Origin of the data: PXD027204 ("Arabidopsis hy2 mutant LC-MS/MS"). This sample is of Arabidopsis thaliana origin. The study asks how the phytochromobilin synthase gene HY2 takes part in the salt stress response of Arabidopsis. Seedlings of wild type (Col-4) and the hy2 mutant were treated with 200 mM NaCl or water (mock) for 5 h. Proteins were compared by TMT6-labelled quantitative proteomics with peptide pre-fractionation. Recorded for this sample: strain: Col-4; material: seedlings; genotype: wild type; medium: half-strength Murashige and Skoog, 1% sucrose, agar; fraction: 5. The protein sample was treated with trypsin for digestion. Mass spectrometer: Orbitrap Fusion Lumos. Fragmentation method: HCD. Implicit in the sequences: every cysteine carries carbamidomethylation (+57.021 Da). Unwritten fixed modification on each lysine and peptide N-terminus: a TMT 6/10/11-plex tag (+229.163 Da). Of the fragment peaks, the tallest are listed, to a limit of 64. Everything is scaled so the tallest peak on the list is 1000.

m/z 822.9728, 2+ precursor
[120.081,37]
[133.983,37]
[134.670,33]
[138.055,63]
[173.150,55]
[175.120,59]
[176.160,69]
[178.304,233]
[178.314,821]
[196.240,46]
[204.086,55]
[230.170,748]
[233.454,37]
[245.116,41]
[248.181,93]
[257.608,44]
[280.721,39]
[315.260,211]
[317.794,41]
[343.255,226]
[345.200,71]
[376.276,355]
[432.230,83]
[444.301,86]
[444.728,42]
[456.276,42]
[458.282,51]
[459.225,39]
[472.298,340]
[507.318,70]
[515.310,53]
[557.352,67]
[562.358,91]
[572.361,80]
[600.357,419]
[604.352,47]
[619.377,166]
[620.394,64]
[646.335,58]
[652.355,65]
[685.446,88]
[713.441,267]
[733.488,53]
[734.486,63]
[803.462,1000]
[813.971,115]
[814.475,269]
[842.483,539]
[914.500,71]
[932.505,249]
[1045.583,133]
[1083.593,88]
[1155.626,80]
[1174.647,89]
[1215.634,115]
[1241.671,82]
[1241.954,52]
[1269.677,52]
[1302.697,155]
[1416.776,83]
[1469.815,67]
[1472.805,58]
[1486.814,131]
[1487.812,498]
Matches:
1. LEQIEPSGWK | secure
Formula: C70[13C]8H123N15[15N]2O21
Precursor mass error: +1.3 ppm
Share of listed intensity explained: 57%
Bond coverage: 8 of 9
Neutral mass: 1643.931 Da
Annotated peaks: 803.46 (y5+) | 230.17 (intact tag) | 842.48 (b5+) | 600.36 (b3+) | 376.28 (y1+) | 472.30 (b2+) | 713.44 (b4+) | 932.51 (y6+) | 343.26 (b1+) | 315.26 (a1+) | 619.38 (y3+) | 1302.70 (y9+) | 1045.58 (y7+) | 813.97 (precursor-H2O++) | 562.36 (y2+) | 1083.59 (b8+) | 685.45 (a4+) | 444.30 (a2+) | 1241.67 (a9+) | 572.36 (a3+) | 914.50 (y6-H2O+) | 1269.68 (b9+)